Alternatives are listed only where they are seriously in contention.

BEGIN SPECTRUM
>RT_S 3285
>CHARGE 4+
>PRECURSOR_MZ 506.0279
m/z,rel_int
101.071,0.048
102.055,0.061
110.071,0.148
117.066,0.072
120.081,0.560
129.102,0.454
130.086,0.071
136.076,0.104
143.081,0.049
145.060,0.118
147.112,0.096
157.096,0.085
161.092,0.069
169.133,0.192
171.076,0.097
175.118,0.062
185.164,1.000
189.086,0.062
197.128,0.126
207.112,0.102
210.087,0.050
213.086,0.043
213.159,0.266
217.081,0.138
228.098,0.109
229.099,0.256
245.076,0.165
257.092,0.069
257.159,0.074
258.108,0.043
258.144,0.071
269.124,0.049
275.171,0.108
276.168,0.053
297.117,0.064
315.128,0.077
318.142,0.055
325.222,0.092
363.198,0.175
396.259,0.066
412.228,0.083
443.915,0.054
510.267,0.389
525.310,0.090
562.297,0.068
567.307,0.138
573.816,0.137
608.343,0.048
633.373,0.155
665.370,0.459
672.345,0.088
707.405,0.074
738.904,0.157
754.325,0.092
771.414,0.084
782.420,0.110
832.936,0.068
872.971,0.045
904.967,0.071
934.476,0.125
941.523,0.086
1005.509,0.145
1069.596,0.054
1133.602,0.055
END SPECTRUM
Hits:
1. IVGSTSFPVKAYVM(+15.99)LHQK, 99%
Error: +0.5 ppm; Backbone bonds with an ion: 14 of 17; Protein match: Zona pellucida-binding protein 1 (ZPBP, Q9BS86); Position in protein: 62-79; Taxon: Homo sapiens; Observed mass: 2020.082 Da
What each peak is: 147.112 [y1 +K], 275.171 [y2 +Q], 412.228 [y3 +H], 525.310 [y4 +L], 672.345 [y5 +M(+15.99)], 771.414 [y6 +V], 934.476 [y7 +Y], 1005.509 [y8 +A], 1133.602 [y9 +K], 567.307 [y9(2+)], 665.370 [y11(2+) +PV], 443.915 [y11(3+)], 738.904 [y12(2+) +F], 782.420 [y13(2+) +S], 832.936 [y14(2+) +T], 904.967 [y16(2+) +GS], 213.159 [b2 +IV], 129.102 [y1-H2O], 130.086 [y1-NH3], 257.159 [y2-H2O], 258.144 [y2-NH3], 633.373 [y11-CH4SO(2+)], 872.971 [y16-CH4SO(2+)], 1069.596 [b11-H2O], 185.164 [a2], 117.066 [int. GS-CO], 145.060 [int. GS], 157.096 [int. VG], 161.092 [int. ST-CO], 169.133 [int. PV-CO], 171.076 [int. ST-H2O], 189.086 [int. ST], 197.128 [int. PV], 325.222 [int. PVK], 363.198 [int. KAY], 396.259 [int. PVKA], 101.071 [imm. Q], 110.071 [imm. H], 120.081 [imm. F], 136.076 [imm. Y]

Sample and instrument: Source organism: Homo sapiens. The sample: material: ejaculated spermatozoa. Enzymatic digestion was performed using trypsin. The technique used to fragment the peptides was HCD.